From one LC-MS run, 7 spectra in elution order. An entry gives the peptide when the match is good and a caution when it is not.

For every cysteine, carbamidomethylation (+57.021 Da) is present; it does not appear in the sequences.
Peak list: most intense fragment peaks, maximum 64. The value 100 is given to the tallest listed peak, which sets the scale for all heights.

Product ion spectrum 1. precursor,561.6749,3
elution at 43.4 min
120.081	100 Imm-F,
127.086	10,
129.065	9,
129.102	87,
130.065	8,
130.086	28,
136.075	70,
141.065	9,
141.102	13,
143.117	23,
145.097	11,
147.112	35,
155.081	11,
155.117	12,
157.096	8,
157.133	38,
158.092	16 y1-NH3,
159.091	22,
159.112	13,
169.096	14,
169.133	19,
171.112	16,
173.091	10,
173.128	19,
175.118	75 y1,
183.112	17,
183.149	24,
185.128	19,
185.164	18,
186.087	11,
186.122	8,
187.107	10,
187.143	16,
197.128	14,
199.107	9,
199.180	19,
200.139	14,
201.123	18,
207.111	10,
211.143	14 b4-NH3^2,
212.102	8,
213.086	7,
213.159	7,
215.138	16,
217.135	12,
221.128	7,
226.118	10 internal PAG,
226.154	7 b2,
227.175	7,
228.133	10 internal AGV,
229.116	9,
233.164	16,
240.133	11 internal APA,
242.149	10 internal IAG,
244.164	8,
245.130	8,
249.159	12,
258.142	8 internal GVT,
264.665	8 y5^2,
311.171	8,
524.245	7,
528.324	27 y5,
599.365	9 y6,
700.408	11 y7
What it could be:
* KPIVGFIAGVTAPAGKR at M+1 (fair, 75%)
* none of these (speculative, 25%)

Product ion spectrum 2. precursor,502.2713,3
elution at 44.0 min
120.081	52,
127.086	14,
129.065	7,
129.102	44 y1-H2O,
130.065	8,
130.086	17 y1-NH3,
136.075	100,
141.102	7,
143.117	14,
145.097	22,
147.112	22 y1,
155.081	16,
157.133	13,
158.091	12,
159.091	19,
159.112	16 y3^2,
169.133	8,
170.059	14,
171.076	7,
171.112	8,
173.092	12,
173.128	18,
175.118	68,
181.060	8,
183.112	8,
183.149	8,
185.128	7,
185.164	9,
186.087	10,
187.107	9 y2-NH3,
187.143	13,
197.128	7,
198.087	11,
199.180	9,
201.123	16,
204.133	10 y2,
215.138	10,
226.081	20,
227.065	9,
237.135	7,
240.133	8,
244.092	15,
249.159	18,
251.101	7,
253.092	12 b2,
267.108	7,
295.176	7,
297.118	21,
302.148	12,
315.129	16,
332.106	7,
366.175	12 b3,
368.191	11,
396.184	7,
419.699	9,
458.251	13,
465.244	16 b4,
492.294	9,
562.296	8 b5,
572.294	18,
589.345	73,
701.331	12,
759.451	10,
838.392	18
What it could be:
* DHIVPPPCTVALGK at M+1 (good, 90%)

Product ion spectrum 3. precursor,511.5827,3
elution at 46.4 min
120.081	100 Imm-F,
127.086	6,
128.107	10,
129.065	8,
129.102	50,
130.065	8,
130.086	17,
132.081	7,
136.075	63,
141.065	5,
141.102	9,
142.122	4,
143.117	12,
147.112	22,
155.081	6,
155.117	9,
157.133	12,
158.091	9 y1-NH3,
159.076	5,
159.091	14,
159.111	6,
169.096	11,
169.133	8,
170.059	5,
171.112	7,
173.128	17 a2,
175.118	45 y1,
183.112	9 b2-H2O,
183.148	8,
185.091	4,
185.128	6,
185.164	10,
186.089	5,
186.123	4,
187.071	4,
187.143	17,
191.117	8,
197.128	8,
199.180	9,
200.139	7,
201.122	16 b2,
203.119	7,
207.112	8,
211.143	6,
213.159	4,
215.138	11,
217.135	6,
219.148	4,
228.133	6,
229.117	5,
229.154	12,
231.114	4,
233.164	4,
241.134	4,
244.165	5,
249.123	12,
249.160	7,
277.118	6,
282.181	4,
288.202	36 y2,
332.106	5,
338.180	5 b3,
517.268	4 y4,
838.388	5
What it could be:
* SLHAQEMAFNDIR at M+1 (tentative, 45%)
* none of these (tentative, 55%)

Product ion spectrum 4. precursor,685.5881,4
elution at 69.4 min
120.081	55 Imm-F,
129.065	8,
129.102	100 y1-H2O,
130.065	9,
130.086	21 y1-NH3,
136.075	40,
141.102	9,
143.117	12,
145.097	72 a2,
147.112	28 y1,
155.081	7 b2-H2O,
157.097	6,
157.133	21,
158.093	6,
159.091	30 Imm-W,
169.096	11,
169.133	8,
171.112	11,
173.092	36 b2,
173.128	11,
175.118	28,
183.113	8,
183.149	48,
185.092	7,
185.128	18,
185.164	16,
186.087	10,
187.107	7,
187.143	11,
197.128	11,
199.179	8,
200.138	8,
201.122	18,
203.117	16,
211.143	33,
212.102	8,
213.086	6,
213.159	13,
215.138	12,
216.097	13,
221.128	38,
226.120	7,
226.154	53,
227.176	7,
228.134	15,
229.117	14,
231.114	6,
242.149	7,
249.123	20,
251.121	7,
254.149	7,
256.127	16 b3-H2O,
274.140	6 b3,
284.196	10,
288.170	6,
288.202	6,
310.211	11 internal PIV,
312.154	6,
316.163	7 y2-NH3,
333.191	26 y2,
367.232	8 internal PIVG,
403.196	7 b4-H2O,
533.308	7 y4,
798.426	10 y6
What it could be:
* TATFMPKPIVGDN[Deamidated]GSGMHVHQSIWK (good, 85%)
* none of these (speculative, 15%)

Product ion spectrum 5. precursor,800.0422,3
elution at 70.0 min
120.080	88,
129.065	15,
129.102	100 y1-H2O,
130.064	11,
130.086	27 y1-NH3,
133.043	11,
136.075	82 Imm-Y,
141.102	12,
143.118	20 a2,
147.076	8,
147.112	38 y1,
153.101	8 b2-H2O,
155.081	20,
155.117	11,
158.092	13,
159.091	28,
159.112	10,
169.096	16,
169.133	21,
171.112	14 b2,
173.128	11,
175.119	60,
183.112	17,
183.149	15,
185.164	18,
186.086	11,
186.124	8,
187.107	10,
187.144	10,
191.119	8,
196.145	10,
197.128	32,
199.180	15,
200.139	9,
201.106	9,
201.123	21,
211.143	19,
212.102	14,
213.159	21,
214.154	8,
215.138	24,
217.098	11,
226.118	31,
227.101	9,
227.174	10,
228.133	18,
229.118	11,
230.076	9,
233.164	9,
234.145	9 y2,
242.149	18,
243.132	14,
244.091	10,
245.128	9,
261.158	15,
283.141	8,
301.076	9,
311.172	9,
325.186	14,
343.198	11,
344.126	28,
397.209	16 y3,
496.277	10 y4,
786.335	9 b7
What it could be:
* IGDDNDRVPMDISTGDTVVYSK at M+1 (fair, 80%)
* none of these (speculative, 20%)

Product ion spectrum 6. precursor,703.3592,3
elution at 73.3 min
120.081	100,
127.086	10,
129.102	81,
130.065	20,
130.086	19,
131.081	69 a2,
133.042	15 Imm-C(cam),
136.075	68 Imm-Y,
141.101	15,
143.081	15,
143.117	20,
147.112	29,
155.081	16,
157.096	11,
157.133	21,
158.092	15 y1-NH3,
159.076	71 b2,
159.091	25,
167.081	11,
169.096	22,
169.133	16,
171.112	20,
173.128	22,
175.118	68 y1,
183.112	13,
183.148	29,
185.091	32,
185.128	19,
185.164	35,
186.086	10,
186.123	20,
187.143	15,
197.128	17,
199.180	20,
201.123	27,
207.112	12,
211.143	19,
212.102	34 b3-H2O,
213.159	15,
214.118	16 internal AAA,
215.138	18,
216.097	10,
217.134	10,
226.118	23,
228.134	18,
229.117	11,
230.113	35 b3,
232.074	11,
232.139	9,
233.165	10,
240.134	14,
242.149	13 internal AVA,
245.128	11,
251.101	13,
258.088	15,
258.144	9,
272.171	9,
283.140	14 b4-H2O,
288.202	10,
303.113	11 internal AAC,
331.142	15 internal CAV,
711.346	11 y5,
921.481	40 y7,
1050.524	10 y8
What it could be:
* SAAACAVALNKEPIIEYMR at M+1 (good, 85%)
* none of these (speculative, 15%)

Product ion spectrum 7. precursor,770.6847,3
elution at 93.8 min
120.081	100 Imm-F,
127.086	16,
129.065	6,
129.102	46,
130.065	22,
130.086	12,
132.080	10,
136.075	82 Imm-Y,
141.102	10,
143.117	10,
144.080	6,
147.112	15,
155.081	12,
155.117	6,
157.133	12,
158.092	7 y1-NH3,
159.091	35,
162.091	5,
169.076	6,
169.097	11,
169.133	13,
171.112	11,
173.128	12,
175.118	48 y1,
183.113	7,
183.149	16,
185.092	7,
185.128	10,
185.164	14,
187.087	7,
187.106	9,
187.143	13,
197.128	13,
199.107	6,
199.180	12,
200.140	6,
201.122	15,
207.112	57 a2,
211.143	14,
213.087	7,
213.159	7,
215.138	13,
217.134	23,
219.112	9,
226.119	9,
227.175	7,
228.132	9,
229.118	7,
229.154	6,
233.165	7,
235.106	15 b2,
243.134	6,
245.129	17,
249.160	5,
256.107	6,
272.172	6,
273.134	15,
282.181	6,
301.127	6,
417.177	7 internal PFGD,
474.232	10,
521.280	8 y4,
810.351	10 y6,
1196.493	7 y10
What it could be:
* SFYGPFGDLKDEAACEAQFR at M+2 (tentative, 50%)
* none of these (tentative, 50%)

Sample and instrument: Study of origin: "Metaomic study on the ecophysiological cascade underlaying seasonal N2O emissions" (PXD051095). Bead-beating in TEAB/NaDOC/B-PER, TCA precipitation, urea, DTT/IAA, trypsin digestion, HLB SPE; nanoLC C18 150-min gradient on Q Exactive Plus, DDA top10 HCD. Experimental condition: organism: wastewater treatment plant microbial community; extract: total protein, tryptic peptides. Protease used: trypsin. Acquisition details: instrument Q Exactive Plus, fragmentation HCD.